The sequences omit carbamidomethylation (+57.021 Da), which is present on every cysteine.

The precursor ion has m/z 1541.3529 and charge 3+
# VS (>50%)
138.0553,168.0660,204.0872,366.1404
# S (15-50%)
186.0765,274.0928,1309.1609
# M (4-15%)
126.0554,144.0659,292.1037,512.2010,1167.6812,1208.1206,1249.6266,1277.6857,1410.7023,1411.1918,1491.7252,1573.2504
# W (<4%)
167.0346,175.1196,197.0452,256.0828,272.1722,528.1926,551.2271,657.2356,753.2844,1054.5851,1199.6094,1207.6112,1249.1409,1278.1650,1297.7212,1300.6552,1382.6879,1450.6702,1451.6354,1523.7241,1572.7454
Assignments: y1 = 175.1196, y4 = 551.2271, y6 = 753.2844, b9 = 1054.5851, b10 = 1167.6812, HexNAc fragment = 138.0553, HexNAc fragment = 144.0659, HexNAc-2H2O = 168.0660, HexNAc-H2O = 186.0765, HexNAc = 204.0872, NeuAc-H2O = 274.0928, NeuAc = 292.1037, HexHexNAc = 366.1404, HexHexNAcFuc = 512.2010, Hex2HexNAc = 528.1926, HexHexNAcNeuAc = 657.2356, Y0 2+ = 1207.6112, Y1 2+ = 1309.1609, Y2 2+ = 1410.7023, Y3 2+ = 1491.7252, Y4 2+ = 1572.7454, Y0 2+ 13C = 1208.1206, Y2 2+ 13C = 1411.1918, Y4 2+ 13C = 1573.2504
Hits:
#1 KIESINQQLLPLGNISDNM[Oxidation]DR carrying about 2206 Da of N-glycan of unsettled composition, taking the precursor as the M+2 isotope peak, fairly confident
Measured neutral mass: 4621.037 Da

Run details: The sample comes from Homo sapiens. Digestion enzyme: trypsin. Run on Q Exactive HF.